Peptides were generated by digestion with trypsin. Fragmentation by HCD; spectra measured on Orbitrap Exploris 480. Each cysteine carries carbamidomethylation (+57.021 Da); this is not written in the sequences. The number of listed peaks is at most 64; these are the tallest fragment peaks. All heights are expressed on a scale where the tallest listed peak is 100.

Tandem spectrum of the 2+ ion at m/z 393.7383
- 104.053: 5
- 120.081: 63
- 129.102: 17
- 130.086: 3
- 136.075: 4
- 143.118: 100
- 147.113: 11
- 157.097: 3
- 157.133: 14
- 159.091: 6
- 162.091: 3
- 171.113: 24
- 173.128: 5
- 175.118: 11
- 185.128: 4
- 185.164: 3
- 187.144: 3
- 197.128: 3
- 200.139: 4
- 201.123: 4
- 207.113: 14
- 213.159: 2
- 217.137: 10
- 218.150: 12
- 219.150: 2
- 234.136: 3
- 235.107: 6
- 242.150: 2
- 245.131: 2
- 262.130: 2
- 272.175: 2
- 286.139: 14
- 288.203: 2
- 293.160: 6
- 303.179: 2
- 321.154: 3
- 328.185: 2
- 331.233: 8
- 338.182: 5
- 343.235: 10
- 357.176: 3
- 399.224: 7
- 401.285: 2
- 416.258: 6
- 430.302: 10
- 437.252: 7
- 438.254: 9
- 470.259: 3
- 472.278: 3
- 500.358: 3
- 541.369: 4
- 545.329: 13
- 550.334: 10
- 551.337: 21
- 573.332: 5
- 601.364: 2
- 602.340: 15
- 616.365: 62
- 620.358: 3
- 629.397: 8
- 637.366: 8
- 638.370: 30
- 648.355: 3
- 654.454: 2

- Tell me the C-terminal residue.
  It is lysine (K).

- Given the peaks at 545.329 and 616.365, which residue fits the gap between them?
  With a residue mass of 71.037, alanine (A) matches the gap of 71.036.

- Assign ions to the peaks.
  143.12,a2
616.37,y6
171.11,b2
129.10,y1-H2O
286.14,internal ADV
545.33,y5
218.15,y2
147.11,y1
430.30,y4
331.23,y3
399.22,internal LADV
201.12,y2-NH3
200.14,y2-H2O
130.09,y1-NH3
357.18,b4
328.19,internal DVL
219.15,y2 M+1
242.15,b3

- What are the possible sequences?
  1. GLADVLAK | 0.99

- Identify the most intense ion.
  m/z 143.118: a2, the first 2 residues (GL), charge 1+, minus CO.